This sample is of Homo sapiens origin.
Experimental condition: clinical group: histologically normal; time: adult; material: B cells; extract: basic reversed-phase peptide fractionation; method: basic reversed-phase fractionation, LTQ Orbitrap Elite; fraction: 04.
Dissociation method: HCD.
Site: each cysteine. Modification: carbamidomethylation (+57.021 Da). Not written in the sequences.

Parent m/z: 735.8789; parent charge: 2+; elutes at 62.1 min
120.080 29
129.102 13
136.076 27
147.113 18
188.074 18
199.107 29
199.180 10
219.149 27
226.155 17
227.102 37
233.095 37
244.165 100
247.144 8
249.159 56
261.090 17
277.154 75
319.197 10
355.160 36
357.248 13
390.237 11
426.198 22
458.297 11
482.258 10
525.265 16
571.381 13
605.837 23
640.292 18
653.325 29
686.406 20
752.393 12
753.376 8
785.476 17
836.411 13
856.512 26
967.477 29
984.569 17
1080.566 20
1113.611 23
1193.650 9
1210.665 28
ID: MEPEQAVDLTLPK
ID confidence: very strong
Mods: none
Elemental formula: C64H107N15O22S
Explained intensity: 51%
Protein: X-ray repair cross-complementing protein 6 (XRCC6, P12956)
Location: 498-510
Neutral mass: 1469.743 Da
Ions assigned: {"y2": 244.165, "a2": 233.095, "int PEQ": 355.160, "y11": 1210.665, "y8": 856.512, "y10": 1113.611, "y11(2+)": 605.837, "int PEQA": 426.198, "y6": 686.406, "y1": 147.113, "int PEQAVD": 640.292, "y7": 785.476, "b2": 261.090, "y9": 984.569, "y2-H2O": 226.155, "int PEQAV": 525.265, "y1-H2O": 129.102, "y5": 571.381, "y3": 357.248, "y4": 458.297}